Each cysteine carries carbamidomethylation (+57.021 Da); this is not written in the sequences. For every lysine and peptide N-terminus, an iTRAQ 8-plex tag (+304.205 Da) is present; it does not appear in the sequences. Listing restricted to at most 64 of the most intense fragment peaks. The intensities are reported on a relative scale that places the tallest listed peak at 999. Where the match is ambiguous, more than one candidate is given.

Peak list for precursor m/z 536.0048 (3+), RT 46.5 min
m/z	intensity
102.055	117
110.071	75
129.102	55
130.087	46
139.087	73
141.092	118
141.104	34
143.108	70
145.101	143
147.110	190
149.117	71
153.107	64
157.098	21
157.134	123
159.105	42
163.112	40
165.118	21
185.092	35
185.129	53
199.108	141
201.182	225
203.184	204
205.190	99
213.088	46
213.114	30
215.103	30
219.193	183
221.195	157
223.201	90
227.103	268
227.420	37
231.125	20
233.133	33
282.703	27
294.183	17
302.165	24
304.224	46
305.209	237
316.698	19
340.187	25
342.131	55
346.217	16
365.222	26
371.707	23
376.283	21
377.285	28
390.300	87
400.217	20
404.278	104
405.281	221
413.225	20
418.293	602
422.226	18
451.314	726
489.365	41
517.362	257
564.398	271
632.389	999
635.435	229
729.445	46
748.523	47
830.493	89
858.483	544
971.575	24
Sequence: IVDPEIALK
Certainty: confident
PTMs: only the fixed ones | Chemical formula: C60[13C]14H128N16[15N]2O20 | Monoisotopic mass: 1604.9963 Da | Bonds covered: 8 of 8 | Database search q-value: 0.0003 | Protein's organism: Capra hircus | Measured neutral mass: 1604.993 Da | Order not shown by the fragments: none
Fragment matches:
- 632.39: b3
- 451.31: y1
- 418.29: b1
- 858.48: b5
- 564.40: y2
- 227.10: PE internal
- 517.36: b2
- 305.21: cleaved tag
- 635.44: y3
- 199.11: PE-CO internal
- 157.13: IA-CO internal
- 102.06: Imm-E
- 830.49: a5
- 390.30: a1
- 185.13: IA internal
- 748.52: y4
- 729.45: b4
- 213.09: DP internal
- 489.37: a2
- 185.09: DP-CO internal
- 215.10: VD internal
- 282.70: y2²⁺
- 340.19: PEI internal
- 971.58: b6

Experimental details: Biological source: Capra hircus. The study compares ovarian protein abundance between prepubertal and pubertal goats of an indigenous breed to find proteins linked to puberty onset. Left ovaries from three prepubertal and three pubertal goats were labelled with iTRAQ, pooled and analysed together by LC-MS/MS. Sample details: strain: Anhui white goat; material: ovary; itraq mix: prepubertal and pubertal ovaries. Proteolysis was carried out with trypsin. Data were collected on Q Exactive HF.